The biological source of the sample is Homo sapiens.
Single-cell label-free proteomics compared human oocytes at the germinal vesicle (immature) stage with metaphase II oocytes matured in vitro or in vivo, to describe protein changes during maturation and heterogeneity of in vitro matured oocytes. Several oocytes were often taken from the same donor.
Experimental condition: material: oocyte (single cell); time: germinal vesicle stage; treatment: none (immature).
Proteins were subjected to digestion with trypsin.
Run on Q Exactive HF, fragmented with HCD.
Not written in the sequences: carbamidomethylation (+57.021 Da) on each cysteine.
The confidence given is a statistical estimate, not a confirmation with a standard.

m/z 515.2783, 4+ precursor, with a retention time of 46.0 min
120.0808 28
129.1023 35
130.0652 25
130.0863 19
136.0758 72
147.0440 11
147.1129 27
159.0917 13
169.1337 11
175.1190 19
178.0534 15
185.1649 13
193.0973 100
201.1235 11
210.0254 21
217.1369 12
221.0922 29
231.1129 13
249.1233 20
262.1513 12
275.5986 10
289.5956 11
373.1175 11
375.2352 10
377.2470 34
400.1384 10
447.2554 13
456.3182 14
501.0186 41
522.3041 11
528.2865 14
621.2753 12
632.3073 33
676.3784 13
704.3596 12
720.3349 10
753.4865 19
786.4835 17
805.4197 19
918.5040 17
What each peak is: 120.0808 = imm. F, 175.1190 = y1, 805.4197 = y7, 918.5040 = y8, 528.2865 = y9(2+), 676.3784 = y6, 621.2753 = b8, 262.1513 = y2, 522.3041 = y4, 375.2352 = y3
Top candidate: SGGPHGAGVLGLHLEGPFISR
How sure: 99%
Modifications: none
Chemical formula: C92H144N28O26
Calculated mass: 2057.0807 Da
Share of listed intensity explained: 19%
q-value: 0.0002
Taxon: Homo sapiens